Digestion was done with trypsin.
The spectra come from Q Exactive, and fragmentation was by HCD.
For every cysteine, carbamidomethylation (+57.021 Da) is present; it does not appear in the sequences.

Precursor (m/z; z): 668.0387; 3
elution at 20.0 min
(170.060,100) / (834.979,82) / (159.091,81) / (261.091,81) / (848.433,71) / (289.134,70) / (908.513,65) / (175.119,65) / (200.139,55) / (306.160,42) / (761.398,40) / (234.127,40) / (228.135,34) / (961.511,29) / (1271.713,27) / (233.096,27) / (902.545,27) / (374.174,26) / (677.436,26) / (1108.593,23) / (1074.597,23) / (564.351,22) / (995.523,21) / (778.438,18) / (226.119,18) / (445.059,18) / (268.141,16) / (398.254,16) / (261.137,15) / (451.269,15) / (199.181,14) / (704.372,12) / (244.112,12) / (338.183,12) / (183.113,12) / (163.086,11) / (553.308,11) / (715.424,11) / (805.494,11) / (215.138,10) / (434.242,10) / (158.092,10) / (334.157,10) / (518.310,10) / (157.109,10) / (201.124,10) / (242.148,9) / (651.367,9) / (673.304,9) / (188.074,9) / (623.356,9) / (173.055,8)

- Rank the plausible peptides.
    WFLQRPGQSPQLLIYR - confident, 99%

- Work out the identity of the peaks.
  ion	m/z
y1-18	157.11
y1-17	158.09
imm. W	159.09
y1	175.12
a2	306.16
b2	334.16
y2	338.18
internal-LQR	398.25
y3-17	434.24
y3	451.27
y4	564.35
y5	677.44
y13(2+)	778.44
y6	805.49
y14(2+)	834.98
y7	902.55
y15(2+)	908.51
b8-18	995.52
y11	1271.71

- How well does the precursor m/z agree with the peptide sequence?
  Calculation gives m/z 668.0389, hence an error of -0.3 ppm.

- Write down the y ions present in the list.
  y1, y2, y3, y4, y5, y6, y7, y11, y13, y14 and y15.

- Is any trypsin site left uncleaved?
  Zero missed sites.